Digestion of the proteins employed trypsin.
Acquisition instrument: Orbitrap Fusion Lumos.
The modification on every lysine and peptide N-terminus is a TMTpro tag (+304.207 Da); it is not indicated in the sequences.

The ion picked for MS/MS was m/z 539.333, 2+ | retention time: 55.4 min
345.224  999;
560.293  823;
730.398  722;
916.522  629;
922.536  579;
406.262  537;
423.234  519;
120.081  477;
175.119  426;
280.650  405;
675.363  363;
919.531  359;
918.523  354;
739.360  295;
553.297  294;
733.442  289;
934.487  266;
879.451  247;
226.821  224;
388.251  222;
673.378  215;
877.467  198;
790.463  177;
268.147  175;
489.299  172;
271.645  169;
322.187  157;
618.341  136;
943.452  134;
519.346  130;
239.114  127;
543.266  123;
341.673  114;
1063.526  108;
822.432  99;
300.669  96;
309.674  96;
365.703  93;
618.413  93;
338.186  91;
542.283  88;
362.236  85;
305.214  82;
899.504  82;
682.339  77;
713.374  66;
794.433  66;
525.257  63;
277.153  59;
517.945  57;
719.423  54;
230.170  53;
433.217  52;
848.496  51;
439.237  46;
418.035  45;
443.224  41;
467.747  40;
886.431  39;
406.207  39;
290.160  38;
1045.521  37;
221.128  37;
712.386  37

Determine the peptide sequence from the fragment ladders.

The precursor at m/z 539.333 with charge 2+ has a neutral mass of 1076.651 Da.

b series from the N-terminal end, starting value H+ (1.007):
b1 406.262: +405.255 = T with the terminal +304.21
b2 519.346: +113.084 = L/I
b3 618.413: +99.067 = V
b4 733.442: +115.029 = D
b5 790.463: +57.021 = G
Beyond the last b ion, up to the whole peptide (MH+, less water): 269.19 = a gap that may be L/I + R (this step gives no order)

Putting the steps together: TLVDG{269.19}. This is not a full sequence. L = Leu or Ile.

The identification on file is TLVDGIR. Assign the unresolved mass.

269.19 Da is IR, whose residues add up to 269.185.
The whole peptide comes to 1076.651 Da, against 1076.651 measured.

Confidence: 95%
Peak labels: 175.12: y1, 305.21: intact tag, 345.22: y3, 406.26: b1, 443.22: y4-17, 519.35: b2, 618.41: b3, 733.44: b4, 790.46: b5
Apparently also in the isolation window: TM(+15.99)EGFGIHTFR, 3+, precursor 539.28. Ions: 322.19: y2, 423.23: y3, 553.30: b2, 560.29: y4, 673.38: y5, 682.34: b3, 730.40: y6, 739.36: b4, 877.47: y7, 886.43: b5, 934.49: y8, 943.45: b6, 1063.53: y9